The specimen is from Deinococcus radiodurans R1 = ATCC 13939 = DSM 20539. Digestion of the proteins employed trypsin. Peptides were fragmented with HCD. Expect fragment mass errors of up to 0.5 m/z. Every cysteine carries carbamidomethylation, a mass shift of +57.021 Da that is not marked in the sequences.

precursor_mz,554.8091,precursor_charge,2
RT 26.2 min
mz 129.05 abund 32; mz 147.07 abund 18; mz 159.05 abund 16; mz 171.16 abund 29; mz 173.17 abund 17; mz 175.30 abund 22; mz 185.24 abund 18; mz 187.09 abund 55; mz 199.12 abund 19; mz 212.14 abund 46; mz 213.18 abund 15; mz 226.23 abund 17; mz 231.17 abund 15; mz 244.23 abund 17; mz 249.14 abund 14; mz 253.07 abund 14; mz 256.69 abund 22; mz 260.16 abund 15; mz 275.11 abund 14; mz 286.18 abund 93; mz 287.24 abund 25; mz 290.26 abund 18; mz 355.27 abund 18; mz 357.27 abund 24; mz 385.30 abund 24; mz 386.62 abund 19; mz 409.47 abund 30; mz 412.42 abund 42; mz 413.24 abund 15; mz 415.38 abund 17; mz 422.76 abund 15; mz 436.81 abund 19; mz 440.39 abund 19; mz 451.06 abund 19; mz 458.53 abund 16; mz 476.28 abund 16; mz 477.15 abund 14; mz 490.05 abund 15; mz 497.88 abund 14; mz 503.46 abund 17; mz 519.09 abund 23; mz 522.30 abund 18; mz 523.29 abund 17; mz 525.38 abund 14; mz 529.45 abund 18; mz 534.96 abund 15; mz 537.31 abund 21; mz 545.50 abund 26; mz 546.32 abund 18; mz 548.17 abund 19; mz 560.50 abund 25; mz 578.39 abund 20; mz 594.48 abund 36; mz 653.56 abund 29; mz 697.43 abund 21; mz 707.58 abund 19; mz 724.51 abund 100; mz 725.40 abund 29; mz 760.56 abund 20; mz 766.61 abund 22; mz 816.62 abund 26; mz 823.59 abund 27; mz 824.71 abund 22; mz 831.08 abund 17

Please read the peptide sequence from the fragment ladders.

The neutral mass of the precursor (m/z 554.8091, 2+) is 1107.604 Da.

Reading the y ions from the C-terminus, with water plus a proton (19.018) as the start:
y1 147.07: +128.05 = K/Q
y3 355.27: +208.20 = a gap that could be A + H
y5 525.38: +170.11 = a gap that could be A + V, or G + L/I
y6 653.56: +128.18 = K/Q
y7 724.51: +70.95 = A
y8 823.59: +99.08 = V
Mass difference, last y ion to MH+: 285.02 = a gap that could be E + R, or V + W

With a proton (1.007) as the starting point, the b ladder from the N-terminus reads:
b? 187.09: +186.08 = a gap that could be W, or A + D, or E + G, or S + V
b? 286.18: +99.09 = V
b? 385.30: +99.12 = V
b? 697.43: +312.13 = possibly R + R

Joining the ladders at b 697.43 and y 525.38: 113.19 = L/I
Joining the ladders at b 697.43 and y 355.27: 56.92 = G

From these steps alone: <gap 186.08>VVA(K/Q)LG<gap 208.20>(K/Q). L = Leu or Ile.

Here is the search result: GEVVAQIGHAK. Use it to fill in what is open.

- GE: calculated 186.064, observed 186.08
- HA: calculated 208.096, observed 208.20
Its calculated mass is 1107.604 Da, and the precursor gives 1107.604.

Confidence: 99%
Explained peaks: [(147.07, "y1"), (355.27, "y3"), (525.38, "y5"), (653.56, "y6"), (724.51, "y7"), (823.59, "y8"), (187.09, "b2"), (286.18, "b3"), (385.30, "b4"), (697.43, "b7"), (357.27, "a4"), (412.42, "y4 or y8^2+"), (725.40, "y7 isotope")]